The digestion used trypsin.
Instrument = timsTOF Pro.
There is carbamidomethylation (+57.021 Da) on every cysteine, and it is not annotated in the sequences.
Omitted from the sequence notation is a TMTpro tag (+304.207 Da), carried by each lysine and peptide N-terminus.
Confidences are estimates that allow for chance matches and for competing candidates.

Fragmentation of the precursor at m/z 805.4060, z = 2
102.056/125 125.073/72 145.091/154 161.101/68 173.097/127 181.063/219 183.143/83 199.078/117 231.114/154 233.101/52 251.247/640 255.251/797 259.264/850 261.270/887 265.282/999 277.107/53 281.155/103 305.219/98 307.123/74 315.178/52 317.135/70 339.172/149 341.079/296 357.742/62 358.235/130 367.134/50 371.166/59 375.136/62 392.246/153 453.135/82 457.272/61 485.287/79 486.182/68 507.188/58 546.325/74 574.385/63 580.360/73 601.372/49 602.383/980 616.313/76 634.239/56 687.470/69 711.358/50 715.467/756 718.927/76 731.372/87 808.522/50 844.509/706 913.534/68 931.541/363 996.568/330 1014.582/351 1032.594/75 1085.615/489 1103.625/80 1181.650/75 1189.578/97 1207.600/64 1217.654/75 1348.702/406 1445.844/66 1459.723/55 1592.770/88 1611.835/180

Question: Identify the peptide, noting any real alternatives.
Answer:
1. SPLIESTANMEN: very high

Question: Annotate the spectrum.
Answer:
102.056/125 [imm. E] 125.073/72 [none] 145.091/154 [none] 161.101/68 [none] 173.097/127 [none] 181.063/219 [none] 183.143/83 [none] 199.078/117 [none] 231.114/154 [none] 233.101/52 [none] 251.247/640 [none] 255.251/797 [none] 259.264/850 [none] 261.270/887 [none] 265.282/999 [none] 277.107/53 [none] 281.155/103 [none] 305.219/98 [none] 307.123/74 [none] 315.178/52 [none] 317.135/70 [none] 339.172/149 [none] 341.079/296 [none] 357.742/62 [none] 358.235/130 [none] 367.134/50 [none] 371.166/59 [none] 375.136/62 [y3-H2O] 392.246/153 [b1] 453.135/82 [none] 457.272/61 [none] 485.287/79 [none] 486.182/68 [none] 507.188/58 [y4] 546.325/74 [none] 574.385/63 [a3] 580.360/73 [none] 601.372/49 [none] 602.383/980 [b3] 616.313/76 [none] 634.239/56 [none] 687.470/69 [a4] 711.358/50 [none] 715.467/756 [b4] 718.927/76 [none] 731.372/87 [none] 808.522/50 [none] 844.509/706 [b5] 913.534/68 [b6-H2O] 931.541/363 [b6] 996.568/330 [none] 1014.582/351 [b7-H2O] 1032.594/75 [b7] 1085.615/489 [b8-H2O] 1103.625/80 [b8] 1181.650/75 [none] 1189.578/97 [none] 1207.600/64 [none] 1217.654/75 [none] 1348.702/406 [b10] 1445.844/66 [none] 1459.723/55 [none] 1592.770/88 [none] 1611.835/180 [none]

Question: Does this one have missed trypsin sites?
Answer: None.

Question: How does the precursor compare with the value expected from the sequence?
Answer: Calc. m/z 805.4068, error -1.0 ppm.

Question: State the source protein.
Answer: Protein phosphatase 1 regulatory subunit (A0A8C2MEI0), residues 299 to 310; number of other genes with the same peptide: 4.